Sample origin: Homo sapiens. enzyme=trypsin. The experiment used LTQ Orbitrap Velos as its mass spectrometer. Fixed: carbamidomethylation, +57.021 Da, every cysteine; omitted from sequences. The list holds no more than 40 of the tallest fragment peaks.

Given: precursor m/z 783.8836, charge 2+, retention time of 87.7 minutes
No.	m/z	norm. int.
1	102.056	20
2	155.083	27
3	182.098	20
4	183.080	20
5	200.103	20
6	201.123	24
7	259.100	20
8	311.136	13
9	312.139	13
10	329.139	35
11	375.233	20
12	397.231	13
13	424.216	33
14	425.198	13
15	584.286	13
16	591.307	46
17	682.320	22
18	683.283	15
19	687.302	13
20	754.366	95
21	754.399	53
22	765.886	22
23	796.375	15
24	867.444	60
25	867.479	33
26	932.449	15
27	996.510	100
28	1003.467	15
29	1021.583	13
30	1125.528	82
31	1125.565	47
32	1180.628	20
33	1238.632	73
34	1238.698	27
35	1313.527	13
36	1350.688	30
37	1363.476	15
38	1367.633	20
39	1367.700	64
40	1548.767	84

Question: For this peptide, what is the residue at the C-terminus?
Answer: Residue: arginine (R).

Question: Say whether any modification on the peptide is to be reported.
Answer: None.

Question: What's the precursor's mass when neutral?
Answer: First m/z − 1.00728, then × 2: 1565.753 Da.

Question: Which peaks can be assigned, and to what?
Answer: 996.510 y8, 754.366 y6, 1125.528 y9, 1238.632 y10, 867.444 y7, 591.307 y5, 329.139 b3, 424.216 b4-H2O, 201.123 int SI, 200.103 b2, 375.233 y3, 683.283 b6-NH3, 796.375 b7-NH3, 425.198 b4-NH3, 311.136 b3-H2O

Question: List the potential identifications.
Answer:
* QAELEEIYESSIR (99%)

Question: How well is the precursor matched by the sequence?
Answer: The mass error is -3.0 ppm, as the calculated m/z is 783.8859.